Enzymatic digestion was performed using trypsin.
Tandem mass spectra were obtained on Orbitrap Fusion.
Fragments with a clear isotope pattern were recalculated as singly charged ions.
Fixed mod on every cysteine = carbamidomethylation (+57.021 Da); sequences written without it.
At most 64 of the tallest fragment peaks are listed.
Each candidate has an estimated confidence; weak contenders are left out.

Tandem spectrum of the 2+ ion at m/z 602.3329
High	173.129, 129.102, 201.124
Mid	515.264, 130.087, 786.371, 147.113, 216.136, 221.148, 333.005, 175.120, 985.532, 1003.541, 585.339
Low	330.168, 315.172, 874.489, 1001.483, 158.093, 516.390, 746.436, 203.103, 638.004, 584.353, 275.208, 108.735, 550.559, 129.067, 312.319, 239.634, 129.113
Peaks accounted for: 173.129 a2; 129.102 y1-H2O; 201.124 b2; 130.087 y1-NH3; 147.113 y1; 985.532 y8-H2O; 1003.541 y8; 330.168 b3; 874.489 y7; 516.390 y4; 746.436 y6; 275.208 y2
Best match: SLEQDDKLKK
Confidence: almost certain, 99%
PTMs: none | Chemical formula: C51H90N14O19 | Calculated monoisotopic mass: 1202.6507 Da | Precursor error: +0.5 ppm | Bonds covered: 6 of 9 | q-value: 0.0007 | Measured neutral mass: 1202.651 Da | Residues whose order the peaks leave open: S1-L2, K7-L8